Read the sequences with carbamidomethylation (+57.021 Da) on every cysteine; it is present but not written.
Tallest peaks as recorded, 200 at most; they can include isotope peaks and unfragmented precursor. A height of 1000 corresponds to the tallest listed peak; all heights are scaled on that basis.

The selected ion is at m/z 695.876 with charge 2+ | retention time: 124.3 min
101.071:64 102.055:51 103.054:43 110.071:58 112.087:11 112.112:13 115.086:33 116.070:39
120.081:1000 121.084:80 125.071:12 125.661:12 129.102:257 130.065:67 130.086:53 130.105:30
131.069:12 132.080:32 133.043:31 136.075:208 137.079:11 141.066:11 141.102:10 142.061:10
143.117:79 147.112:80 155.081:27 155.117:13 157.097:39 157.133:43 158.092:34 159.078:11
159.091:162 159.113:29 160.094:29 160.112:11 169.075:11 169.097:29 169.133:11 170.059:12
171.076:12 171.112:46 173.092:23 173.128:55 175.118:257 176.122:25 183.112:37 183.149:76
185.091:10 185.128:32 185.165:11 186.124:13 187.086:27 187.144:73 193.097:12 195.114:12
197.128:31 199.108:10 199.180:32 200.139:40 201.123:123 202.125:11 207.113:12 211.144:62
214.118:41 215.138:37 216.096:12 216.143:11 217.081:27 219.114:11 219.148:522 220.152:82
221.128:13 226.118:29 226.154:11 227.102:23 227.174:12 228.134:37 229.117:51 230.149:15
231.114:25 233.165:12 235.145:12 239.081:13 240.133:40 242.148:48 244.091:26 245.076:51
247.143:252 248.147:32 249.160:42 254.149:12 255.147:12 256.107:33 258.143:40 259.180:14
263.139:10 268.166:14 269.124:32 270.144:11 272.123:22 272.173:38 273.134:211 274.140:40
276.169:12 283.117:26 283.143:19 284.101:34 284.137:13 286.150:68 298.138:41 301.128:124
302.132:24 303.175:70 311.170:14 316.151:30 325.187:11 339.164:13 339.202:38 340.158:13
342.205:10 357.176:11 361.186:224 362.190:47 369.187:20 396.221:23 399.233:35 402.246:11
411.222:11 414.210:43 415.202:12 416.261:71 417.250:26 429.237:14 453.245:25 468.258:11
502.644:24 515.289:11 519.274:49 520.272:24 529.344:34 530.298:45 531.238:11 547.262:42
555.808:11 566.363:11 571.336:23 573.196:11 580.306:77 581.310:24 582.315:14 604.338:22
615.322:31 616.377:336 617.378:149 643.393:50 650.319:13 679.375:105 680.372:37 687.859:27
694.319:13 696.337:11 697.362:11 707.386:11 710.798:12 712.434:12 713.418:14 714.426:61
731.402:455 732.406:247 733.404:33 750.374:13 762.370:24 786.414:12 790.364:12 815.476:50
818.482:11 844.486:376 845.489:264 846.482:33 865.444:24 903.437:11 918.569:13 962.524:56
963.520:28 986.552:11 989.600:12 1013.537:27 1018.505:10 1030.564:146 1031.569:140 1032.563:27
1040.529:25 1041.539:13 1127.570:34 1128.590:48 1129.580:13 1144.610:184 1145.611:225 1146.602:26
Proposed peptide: FVNWIDSIIQR (confidence 99%)
Modified residues: none | Intensity explained: 62% | Cleavages seen: 9 of 10 | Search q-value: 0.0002 | Precursor neutral mass: 1389.737 Da | Specificity: one end was not made by the enzyme
Fragment matches: 175.118 [y1], 303.175 [y2], 416.261 [y3], 529.344 [y4], 616.377 [y5], 731.402 [y6], 844.486 [y7], 1030.564 [y8], 1144.610 [y9], 247.143 [b2], 361.186 [b3], 547.262 [b4], 158.092 [y1-NH3], 286.150 [y2-NH3], 399.233 [y3-NH3], 1013.537 [y8-NH3], 219.148 [a2], 519.274 [a4], 173.128 [internal-SI-CO], 183.112 [internal-SI-H2O], 186.124 [internal-VN-CO], 199.180 [internal-II-CO], 201.123 [internal-SI], 214.118 [internal-VN], 227.174 [internal-II], 229.117 [internal-ID], 242.148 [internal-IQ], 273.134 [internal-NW-CO], 298.138 [internal-IDS-H2O], 301.128 [internal-NW], 316.151 [internal-IDS], 414.210 [internal-NWI], 101.071 [imm. Q], 112.087 [imm. R-NH3], 120.081 [imm. F], 159.091 [imm. W], 121.084 [imm. F 13C], 160.094 [imm. W 13C], 176.122 [y1 13C], 202.125 [internal-SI 13C], 220.152 [a2 13C], 248.147 [b2 13C], 302.132 [internal-NW 13C], 362.190 [b3 13C], 520.272 [a4 13C], 617.378 [y5 13C], 732.406 [y6 13C], 733.404 [y6 13C2], 845.489 [y7 13C], 1031.569 [y8 13C], 1032.563 [y8 13C2], 1145.611 [y9 13C]

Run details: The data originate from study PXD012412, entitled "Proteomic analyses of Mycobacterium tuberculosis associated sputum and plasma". The study's record names Mycobacterium tuberculosis and Homo sapiens. Conditions of this sample: extract: FASP tryptic digest. Enzyme used for proteolysis: trypsin. Acquisition details: instrument Q Exactive, fragmentation HCD.